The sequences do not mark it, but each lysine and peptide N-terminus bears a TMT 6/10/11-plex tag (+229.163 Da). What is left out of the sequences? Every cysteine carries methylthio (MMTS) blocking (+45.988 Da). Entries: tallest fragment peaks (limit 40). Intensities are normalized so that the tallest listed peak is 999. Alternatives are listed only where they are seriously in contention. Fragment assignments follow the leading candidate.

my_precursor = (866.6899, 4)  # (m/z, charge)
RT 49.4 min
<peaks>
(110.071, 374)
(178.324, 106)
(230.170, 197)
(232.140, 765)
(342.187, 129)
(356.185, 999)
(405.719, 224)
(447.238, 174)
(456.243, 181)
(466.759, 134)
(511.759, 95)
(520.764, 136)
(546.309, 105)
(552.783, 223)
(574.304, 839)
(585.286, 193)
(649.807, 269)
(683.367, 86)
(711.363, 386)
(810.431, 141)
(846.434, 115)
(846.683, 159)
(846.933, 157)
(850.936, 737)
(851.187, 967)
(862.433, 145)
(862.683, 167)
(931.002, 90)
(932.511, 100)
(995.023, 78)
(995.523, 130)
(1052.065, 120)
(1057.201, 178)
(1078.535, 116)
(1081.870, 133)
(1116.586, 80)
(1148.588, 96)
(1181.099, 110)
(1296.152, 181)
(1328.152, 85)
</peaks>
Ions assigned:
232.14 → y2 +GR
932.51 → y6
466.76 → y6(2+)
552.78 → y8(2+) +GD
574.30 → b4
711.36 → b5 +H
356.19 → b5(2+)
810.43 → b6 +V
405.72 → b6(2+)
456.24 → b7(2+) +T
520.76 → b8(2+) +E
585.29 → b9(2+) +E
649.81 → b10(2+) +E
447.24 → b7-H2O(2+)
511.76 → b8-H2O(2+)
546.31 → a4
683.37 → a5
110.07 → imm. H
230.17 → tag ion
Call: ASGEHVTEEEIESLM[Oxidation]KDGDKNNDGR - 0.90
Mods: oxidation on M15 | Elemental formula: C134[13C]12H238N37[15N]3O54S | Precursor error: +4.7 ppm | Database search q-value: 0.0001 | Source protein: Troponin C, skeletal muscle (Tnnc2, P20801) | Location: 122-146 | Taxon: Mus musculus | Precursor neutral mass: 3462.730 Da

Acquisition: The sample material stems from Mus musculus. Conditions of this sample: strain: C57BL/6J; material: quadriceps muscle; extract: TiO2 phosphopeptide enrichment (acetyl-lysine flow-through); sex: male; mixed groups: young, aged, aged + Corylin, pooled reference. Proteolysis: trypsin. For these measurements the instrument was Orbitrap Fusion Lumos.